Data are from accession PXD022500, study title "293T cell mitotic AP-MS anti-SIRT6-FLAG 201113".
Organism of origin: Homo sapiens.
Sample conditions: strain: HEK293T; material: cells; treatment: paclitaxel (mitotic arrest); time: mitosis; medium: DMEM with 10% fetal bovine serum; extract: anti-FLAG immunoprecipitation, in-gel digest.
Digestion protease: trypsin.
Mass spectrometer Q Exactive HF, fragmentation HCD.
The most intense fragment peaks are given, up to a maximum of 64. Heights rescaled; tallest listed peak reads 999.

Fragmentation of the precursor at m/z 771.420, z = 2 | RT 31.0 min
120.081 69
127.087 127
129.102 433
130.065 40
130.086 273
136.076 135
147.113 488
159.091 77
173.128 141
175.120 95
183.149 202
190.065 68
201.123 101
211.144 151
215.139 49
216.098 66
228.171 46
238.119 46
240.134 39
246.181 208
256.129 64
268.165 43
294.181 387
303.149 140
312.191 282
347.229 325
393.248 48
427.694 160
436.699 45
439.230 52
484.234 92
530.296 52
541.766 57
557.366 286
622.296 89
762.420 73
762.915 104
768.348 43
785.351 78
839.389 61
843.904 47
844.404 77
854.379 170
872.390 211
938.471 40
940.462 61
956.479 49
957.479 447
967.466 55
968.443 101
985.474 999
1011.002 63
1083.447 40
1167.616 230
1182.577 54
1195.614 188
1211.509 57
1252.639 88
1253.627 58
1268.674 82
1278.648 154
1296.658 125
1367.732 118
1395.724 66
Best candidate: RSTYNYSLPITVK (99%)
Mods: none
Chemical formula: C70H112N18O21
Bonds covered: 8 of 12
Taxon: Homo sapiens
Observed mass: 1540.825 Da
What each peak is:
129.102: y1-H2O
130.086: y1-NH3
136.076: imm. Y
147.113: y1
173.128: int. SL-CO
183.149: int. LP-CO
201.123: int. SL
211.144: int. LP
215.139: int. IT
228.171: y2-H2O
246.181: y2
294.181: int. PIT-H2O
312.191: int. PIT
347.229: y3
427.694: b7-H2O 2+
436.699: b7 2+
484.234: b8-H2O 2+
541.766: b9 2+
557.366: y5
622.296: b5
762.420: prec-H2O 2+
762.915: prec-H2O 2+ isotope
785.351: b6
854.379: b7-H2O
872.390: b7
957.479: a8
967.466: b8-H2O
968.443: b8-NH3
985.474: b8
1167.616: a10
1195.614: b10
1278.648: b11-H2O
1296.658: b11
1367.732: y12-H2O
1395.724: b12